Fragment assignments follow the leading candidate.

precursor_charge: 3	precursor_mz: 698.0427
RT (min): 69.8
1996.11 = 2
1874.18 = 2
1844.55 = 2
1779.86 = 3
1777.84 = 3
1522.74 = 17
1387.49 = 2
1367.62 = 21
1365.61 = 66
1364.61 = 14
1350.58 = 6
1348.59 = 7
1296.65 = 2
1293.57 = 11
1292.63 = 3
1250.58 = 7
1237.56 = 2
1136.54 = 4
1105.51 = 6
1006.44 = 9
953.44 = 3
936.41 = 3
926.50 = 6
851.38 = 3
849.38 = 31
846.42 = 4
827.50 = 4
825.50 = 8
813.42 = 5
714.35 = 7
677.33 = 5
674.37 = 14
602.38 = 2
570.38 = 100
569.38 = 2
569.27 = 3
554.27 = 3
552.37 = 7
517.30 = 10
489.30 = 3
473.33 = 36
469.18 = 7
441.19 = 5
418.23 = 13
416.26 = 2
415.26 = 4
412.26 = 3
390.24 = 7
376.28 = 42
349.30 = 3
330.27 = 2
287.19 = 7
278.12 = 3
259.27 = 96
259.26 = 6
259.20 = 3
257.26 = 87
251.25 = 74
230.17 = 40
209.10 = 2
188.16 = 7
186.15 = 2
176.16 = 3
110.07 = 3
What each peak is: [(570.38, "y3"), (376.28, "y1"), (230.17, "intact tag"), (473.33, "y2"), (849.38, "b6"), (1522.74, "b10"), (674.37, "int(DSK[TMT6plex]N)"), (418.23, "b2"), (517.30, "b3"), (552.37, "y3-H2O"), (287.19, "b1"), (390.24, "a2"), (677.33, "b4"), (489.30, "a3"), (259.20, "a1"), (936.41, "b7")]
Candidates:
1. [TMT6plex]-GMVC[Carbamidomethyl]GDSK[TMT6plex]NDPPK[TMT6plex] (0.99)
Mods: a TMT 6/10/11-plex tag on the N-terminus, carbamidomethylation on C4, a TMT 6/10/11-plex tag on K8 and a TMT 6/10/11-plex tag on K13; Formula: C80[13C]12H153N20[15N]3O27S2; Precursor error: +0.1 ppm; Backbone bonds with an ion: 9 of 12; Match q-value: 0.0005; Taxon: Mytilus galloprovincialis; Neutral mass: 2091.106 Da

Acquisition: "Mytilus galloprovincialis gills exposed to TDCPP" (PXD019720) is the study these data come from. Sample species: Mytilus galloprovincialis. Sample conditions: run type: fraction series; material: gills; mixed conditions: control, solvent control (acetone) and TDCPP 10 µg/L at 7 and 28 days; extract: high pH reversed-phase peptide fraction; fraction: fraction 5. Digestion of the proteins employed trypsin. The instrument was LTQ Orbitrap Elite.